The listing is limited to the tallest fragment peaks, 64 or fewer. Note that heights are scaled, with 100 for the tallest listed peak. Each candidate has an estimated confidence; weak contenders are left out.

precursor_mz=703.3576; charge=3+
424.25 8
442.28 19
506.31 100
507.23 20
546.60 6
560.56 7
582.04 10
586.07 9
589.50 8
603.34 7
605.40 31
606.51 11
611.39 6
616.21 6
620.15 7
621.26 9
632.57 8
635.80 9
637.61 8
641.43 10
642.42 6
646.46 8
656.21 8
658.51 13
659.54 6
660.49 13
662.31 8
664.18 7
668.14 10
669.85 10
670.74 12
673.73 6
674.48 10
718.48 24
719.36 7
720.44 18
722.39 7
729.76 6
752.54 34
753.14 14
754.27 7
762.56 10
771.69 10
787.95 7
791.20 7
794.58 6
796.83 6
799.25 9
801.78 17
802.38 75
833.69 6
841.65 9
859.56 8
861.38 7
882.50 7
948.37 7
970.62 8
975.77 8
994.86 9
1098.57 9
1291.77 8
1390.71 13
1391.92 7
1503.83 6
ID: VLVSLEEAGAEYELVPM[+15.9949]SR
Posterior probability: 99%
Modifications: oxidation on M17; Formula: C92H150N22O32S; Calculated monoisotopic mass: 2107.0507 Da; Error: +0.1 ppm; Matched intensity: 47%; Cleavages seen: 8 of 18; Protein match: glutathione transferase (LOC100037646, A0A3B6LFQ7); Precursor neutral mass: 2107.051 Da
Peaks accounted for: {"y7^2+": 424.25, "y4": 506.31, "y4 M+1": 507.23, "y5": 605.40, "y5 M+1": 606.51, "b6": 641.43, "y12^2+": 669.85, "y6": 718.48, "y6 M+1": 719.36, "b14^2+": 752.54, "y14^2+": 799.25, "b15^2+": 802.38, "b16-18^2+ or b8": 841.65, "b11": 1098.57, "b13": 1390.71, "b14": 1503.83}

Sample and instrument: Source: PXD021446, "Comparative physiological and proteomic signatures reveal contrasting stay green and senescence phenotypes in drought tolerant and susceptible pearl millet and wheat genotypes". Organisms in this study: Triticum aestivum and [Pennisetum] glaucum subsp. monodii. SDS/phenol protein extraction, SDS-PAGE pre-fractionation, in-gel trypsin digestion; 1 µg peptides on EASY-Spray C18 50 cm column, 90 min gradient, nESI-MS/MS on LTQ Orbitrap Elite, top-20 CID data-dependent acquisition; NSAF label-free quantification. Recorded for this sample: extract: total protein, SDS-PAGE pre-fractionated, in-gel tryptic digest. Proteins were cut into peptides with trypsin. Instrument: LTQ Orbitrap Elite, CID. Fragments were measured at unit resolution, so match them within 0.5 m/z.